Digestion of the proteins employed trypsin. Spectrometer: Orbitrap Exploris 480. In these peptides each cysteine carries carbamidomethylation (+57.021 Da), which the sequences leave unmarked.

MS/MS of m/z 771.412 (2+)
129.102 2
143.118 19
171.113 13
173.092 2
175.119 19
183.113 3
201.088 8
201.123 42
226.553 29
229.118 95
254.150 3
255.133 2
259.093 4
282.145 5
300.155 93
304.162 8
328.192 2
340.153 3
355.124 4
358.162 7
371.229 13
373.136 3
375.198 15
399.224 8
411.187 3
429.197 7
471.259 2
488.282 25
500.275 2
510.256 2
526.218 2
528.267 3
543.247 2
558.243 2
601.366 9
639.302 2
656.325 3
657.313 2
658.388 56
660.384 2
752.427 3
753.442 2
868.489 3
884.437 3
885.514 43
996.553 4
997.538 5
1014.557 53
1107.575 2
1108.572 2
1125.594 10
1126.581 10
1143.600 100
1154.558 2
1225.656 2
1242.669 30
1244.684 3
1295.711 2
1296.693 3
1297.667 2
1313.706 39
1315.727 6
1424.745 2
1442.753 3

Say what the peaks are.
1143.600 [y_10], 229.118 [b_2], 300.155 [b_3], 658.388 [y_6], 1014.557 [y_9], 885.514 [y_8], 201.123 [a_2], 1313.706 [y_12], 1242.669 [y_11], 488.282 [y_4], 175.119 [y_1], 143.118 [AV-CO internal], 375.198 [y_3], 371.229 [a_4], 171.113 [AV internal], 1126.581 [y_10-NH3], 1125.594 [y_10-H2O], 601.366 [y_5], 201.088 [EA internal], 304.162 [y_2], 399.224 [b_4], 429.197 [EAVE internal], 358.162 [VEE internal], 997.538 [y_9-NH3], 282.145 [b_3-H2O], 996.553 [y_9-H2O], 259.093 [EE internal], 355.124 [EEN-H2O internal], 373.136 [EEN internal], 868.489 [y_8-NH3], 884.437 [b_8], 528.267 [b_5], 340.153 [VEE-H2O internal], 1442.753 [y_13], 639.302 [b_6-H2O], 657.313 [b_6], 173.092 [EA-CO internal], 1424.745 [y_13-H2O], 510.256 [b_5-H2O], 500.275 [a_5], 471.259 [y_4-NH3]

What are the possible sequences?
VEAVEENLGILAER
Estimated probability: 99%

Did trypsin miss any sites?
There are none.